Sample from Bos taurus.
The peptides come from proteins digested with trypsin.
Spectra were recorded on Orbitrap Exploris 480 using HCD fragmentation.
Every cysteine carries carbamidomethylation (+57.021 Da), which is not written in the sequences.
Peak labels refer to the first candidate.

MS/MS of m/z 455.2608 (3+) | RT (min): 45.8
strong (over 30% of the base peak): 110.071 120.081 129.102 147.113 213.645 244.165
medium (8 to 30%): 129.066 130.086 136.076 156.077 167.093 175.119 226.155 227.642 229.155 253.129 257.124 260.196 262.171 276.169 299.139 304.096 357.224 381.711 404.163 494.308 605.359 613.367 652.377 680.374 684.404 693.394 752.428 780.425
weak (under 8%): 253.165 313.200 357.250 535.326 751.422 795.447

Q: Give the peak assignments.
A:
- 147.11: y1 +K
- 244.17: y2 +P
- 357.25: y3 +L
- 613.37: y6 +GAQ
- 684.40: y7 +A
- 357.22: b3 +IRS
- 227.64: b4++ +P
- 276.17: b5++ +P
- 680.37: b6 +E
- 129.10: y1-H2O
- 130.09: y1-NH3
- 226.16: y2-H2O
- 253.17: b2-NH3
- 652.38: a6
- 257.12: int(GAQ)

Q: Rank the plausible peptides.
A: IRSPPEAGAQLPK (confident)

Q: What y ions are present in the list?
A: y1, y2, y3, y6 and y7.

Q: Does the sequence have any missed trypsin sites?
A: 1 missed: after R2.

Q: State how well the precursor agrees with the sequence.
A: Error -1.0 ppm vs. calculated m/z 455.2613.